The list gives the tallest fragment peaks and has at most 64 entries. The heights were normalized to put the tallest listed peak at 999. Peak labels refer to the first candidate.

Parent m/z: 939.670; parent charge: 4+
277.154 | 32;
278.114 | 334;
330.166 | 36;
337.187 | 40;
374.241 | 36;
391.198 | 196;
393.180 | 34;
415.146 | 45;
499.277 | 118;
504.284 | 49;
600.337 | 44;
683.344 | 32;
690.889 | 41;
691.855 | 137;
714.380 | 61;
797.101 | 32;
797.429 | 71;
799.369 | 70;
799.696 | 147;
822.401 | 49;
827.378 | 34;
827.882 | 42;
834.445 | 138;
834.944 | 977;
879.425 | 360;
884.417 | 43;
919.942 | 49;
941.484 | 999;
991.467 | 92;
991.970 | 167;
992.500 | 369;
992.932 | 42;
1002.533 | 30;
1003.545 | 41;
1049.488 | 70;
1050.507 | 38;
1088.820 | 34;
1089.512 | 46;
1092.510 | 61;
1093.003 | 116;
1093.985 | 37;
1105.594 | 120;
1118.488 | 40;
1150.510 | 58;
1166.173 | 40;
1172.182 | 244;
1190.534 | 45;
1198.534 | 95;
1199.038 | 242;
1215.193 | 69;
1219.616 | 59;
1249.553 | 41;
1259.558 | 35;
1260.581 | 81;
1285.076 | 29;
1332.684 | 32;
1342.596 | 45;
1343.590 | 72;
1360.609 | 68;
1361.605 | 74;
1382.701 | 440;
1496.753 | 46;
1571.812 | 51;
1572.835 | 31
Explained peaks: 374.24 (y3), 600.34 (y5), 714.38 (y6), 1049.49 (y9), 827.38 (y14²⁺), 991.47 (y18²⁺), 1092.51 (y20²⁺), 1198.53 (y22²⁺), 799.37 (y22³⁺), 330.17 (b3), 1259.56 (b11), 1360.61 (b12), 1166.17 (b32³⁺), 1342.60 (b12-H2O), 1343.59 (b12-NH3), 827.88 (y14²⁺ isotope), 991.97 (y18²⁺ isotope), 1093.00 (y20²⁺ isotope), 1199.04 (y22²⁺ isotope), 1361.61 (b12 isotope)
Sequences that fit:
* IESYLNDHSEATPDSN[Deamidated]GSALGDRFEGYDNPENLK 35%

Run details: The sample was taken from Homo sapiens. Experimental condition: strain: MCF7; material: cells; extract: pan-14-3-3 immunoprecipitation. The peptides result from digestion with trypsin. Mass spectrometer Orbitrap Exploris 480, fragmentation HCD.